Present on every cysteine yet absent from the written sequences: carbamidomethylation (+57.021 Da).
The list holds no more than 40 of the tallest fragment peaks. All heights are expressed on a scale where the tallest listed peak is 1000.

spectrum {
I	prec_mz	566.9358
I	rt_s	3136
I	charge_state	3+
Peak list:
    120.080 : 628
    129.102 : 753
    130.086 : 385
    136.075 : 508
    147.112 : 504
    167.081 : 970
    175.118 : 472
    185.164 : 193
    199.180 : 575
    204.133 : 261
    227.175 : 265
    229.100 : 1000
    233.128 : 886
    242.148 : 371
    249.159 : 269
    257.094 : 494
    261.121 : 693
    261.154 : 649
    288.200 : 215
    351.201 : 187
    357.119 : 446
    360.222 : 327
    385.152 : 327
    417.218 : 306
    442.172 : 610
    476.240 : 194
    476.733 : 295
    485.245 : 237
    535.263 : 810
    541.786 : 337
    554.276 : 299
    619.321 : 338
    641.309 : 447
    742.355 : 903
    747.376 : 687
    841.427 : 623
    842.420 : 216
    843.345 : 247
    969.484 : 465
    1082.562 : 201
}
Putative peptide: [Gln->pyro-Glu]-QMNPYIQVTSHQNR
Confidence: 0.99
Molecular formula: C72H111N23O23S | Monoisotopic mass: 1697.7944 Da | Backbone bonds with an ion: 9 of 13 | Source protein: Ubiquitin-like modifier-activating enzyme 1 (Uba1, Q02053) | Residues: 538-551 | Organism: Mus musculus | Measured neutral mass: 1697.786 Da
Interpreted peaks:
y1: 175.12
y3: 417.22
y4: 554.28
y5: 641.31
y6: 742.36
y7: 841.43
y8: 969.48
y8^2+: 485.25
y9: 1082.56
y9^2+: 541.79
b3: 357.12
y8-H2O^2+: 476.24
y8-NH3^2+: 476.73
immonium Y: 136.08

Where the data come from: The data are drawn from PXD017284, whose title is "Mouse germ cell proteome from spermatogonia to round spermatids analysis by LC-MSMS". In terms of species, the sample is from Mus musculus. Proteomic profiling of mouse male germ cells isolated at nine sub-stages of spermatogenesis, from spermatogonia through meiosis to round spermatids. Each sample's peptides were split into five high-pH fractions and each fraction was analysed three times. Proteins were digested with trypsin. Setup: Q Exactive HF, HCD.